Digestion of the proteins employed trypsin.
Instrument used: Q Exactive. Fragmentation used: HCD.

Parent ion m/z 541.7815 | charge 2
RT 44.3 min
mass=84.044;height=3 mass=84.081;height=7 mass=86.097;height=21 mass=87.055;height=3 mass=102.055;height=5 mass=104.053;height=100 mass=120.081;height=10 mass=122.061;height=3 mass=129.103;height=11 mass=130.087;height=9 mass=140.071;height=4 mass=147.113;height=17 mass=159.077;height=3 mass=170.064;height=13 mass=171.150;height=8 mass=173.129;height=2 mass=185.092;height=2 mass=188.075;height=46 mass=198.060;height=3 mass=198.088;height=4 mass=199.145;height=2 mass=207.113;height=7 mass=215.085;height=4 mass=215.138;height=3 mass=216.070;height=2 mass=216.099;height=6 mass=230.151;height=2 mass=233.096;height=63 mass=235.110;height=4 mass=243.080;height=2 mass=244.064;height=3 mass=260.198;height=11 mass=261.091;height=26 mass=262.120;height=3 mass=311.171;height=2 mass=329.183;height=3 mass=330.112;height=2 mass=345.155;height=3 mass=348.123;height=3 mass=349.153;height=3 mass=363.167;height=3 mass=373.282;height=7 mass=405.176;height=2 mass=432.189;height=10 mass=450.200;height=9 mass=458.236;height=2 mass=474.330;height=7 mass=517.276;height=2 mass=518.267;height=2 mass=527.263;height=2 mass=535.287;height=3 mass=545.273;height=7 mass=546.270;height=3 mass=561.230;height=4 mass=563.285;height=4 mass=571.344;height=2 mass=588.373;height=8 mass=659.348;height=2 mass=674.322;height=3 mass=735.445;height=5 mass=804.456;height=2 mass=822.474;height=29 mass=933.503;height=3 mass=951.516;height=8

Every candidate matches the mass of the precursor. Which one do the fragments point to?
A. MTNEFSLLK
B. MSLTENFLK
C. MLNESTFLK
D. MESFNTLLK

Option D.

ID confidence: 99%
Peaks accounted for: {"y1 +K": 147.113, "y2 +L": 260.198, "y3 +L": 373.282, "y4 +T": 474.330, "y5 +N": 588.373, "y6 +F": 735.445, "y7 +S": 822.474, "y8 +E": 951.516, "b2 +ME": 261.091, "b3 +S": 348.123, "y1-H2O": 129.103, "y1-NH3": 130.087, "y5-NH3": 571.344, "y7-H2O": 804.456, "y8-H2O": 933.503, "b2-H2O": 243.080, "b3-H2O": 330.112, "a2": 233.096, "int NT-H2O": 198.088, "int SF-CO": 207.113, "int TL": 215.138, "int NT": 216.099, "int SF": 235.110, "int FN": 262.120, "int NTL-H2O": 311.171, "int NTL": 329.183, "int FNT-H2O": 345.155, "int SFN": 349.153, "int FNT": 363.167, "int SFNT": 450.200, "immonium E-H2O": 84.044, "immonium K-NH3": 84.081, "immonium L/I": 86.097, "immonium N": 87.055, "immonium E": 102.055, "immonium M": 104.053, "immonium F": 120.081}